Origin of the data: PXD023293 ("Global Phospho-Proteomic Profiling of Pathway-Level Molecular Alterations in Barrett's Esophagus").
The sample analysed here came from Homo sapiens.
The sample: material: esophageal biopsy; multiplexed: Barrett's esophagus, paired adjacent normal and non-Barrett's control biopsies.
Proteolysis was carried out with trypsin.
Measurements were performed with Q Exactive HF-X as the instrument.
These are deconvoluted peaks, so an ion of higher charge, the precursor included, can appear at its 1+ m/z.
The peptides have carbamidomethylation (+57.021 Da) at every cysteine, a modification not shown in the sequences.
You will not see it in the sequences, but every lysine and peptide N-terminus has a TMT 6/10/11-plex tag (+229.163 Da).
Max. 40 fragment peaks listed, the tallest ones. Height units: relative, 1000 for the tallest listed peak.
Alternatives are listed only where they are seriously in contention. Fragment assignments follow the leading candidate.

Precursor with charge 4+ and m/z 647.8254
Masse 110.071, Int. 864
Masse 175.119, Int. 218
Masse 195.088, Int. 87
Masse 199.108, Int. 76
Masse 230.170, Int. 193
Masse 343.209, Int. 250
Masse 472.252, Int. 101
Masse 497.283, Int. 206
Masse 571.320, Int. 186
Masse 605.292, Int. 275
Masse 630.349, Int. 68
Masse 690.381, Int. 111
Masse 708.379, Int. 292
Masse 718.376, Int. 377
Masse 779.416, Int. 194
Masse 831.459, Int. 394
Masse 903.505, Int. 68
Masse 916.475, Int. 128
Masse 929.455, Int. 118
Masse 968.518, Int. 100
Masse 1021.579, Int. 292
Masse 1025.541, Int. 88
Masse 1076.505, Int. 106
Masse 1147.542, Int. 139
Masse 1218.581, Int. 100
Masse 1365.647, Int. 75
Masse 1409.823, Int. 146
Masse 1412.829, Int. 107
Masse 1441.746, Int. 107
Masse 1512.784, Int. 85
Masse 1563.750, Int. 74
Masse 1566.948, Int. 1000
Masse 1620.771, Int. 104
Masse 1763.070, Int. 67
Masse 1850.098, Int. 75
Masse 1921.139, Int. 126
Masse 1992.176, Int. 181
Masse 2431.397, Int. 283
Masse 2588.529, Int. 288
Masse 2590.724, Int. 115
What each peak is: 175.119 y1, 343.209 y3, 472.252 y4, 571.320 y5, 708.379 y6, 779.416 y7, 916.475 y8, 1076.505 y9, 1147.542 y10, 1218.581 y11, 1365.647 y12, 1563.750 y14, 1620.771 y15, 605.292 b3, 718.376 b4, 831.459 b5, 968.518 b6, 1025.541 b7, 1441.746 b11, 1512.784 b12, 690.381 a4, 195.088 internal-HG, 199.108 internal-PT, 110.071 H immonium, 230.170 cleaved tag
Leading candidate: QCSILHGPTFAACHAHVEPAR, probability 0.99
Modified residues: only the fixed ones; Monoisotopic mass: 2587.2739 Da; Error: -0.6 ppm; Explained intensity: 60%; Bond coverage: 16 of 20; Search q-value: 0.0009; Neutral mass: 2587.272 Da; Residues the ladder does not order: Q1-S3, P8-T9, P19-A20